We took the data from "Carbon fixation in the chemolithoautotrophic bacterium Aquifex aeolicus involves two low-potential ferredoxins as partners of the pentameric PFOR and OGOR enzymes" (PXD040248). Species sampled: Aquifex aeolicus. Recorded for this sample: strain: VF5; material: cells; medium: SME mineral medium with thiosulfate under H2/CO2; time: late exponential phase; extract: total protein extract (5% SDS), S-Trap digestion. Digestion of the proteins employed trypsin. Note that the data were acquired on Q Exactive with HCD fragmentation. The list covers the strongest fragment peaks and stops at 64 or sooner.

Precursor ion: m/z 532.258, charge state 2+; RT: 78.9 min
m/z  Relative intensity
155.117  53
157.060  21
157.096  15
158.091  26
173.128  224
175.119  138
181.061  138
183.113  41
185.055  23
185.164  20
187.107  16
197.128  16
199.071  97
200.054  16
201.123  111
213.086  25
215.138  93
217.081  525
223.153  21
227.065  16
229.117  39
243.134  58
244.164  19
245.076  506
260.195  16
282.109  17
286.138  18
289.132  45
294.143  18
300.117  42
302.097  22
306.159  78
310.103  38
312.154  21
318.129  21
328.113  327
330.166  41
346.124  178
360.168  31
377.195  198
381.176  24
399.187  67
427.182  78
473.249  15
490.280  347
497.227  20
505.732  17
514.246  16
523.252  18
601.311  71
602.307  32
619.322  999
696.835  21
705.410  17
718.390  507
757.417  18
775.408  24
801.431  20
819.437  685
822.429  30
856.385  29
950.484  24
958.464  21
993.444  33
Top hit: DETVELAMR (very strong, 99%)
Modified residues: none
Chemical formula: C43H74N12O17S
Monoisotopic mass: 1062.5016 Da
Matched intensity: 84%
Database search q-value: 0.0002
Organism: Aquifex aeolicus
Observed mass: 1062.501 Da
Peptide ends: one end was not made by the enzyme
Residues the ladder does not order: D1-E2
Matched peaks:
158.091	y1-NH3
173.128	internal-TV-CO
175.119	y1
183.113	internal-TV-H2O
201.123	internal-TV
215.138	internal-EL-CO
217.081	a2
227.065	b2-H2O
229.117	internal-VE
243.134	internal-EL
245.076	b2
289.132	y2-NH3
306.159	y2
312.154	internal-ETV-H2O
318.129	a3
328.113	b3-H2O
330.166	internal-ETV
346.124	b3
360.168	y3-NH3
377.195	y3
427.182	b4-H2O
473.249	y4-NH3
490.280	y4
523.252	parent-H2O++
601.311	y5-H2O
619.322	y5
718.390	y6
801.431	y7-H2O
819.437	y7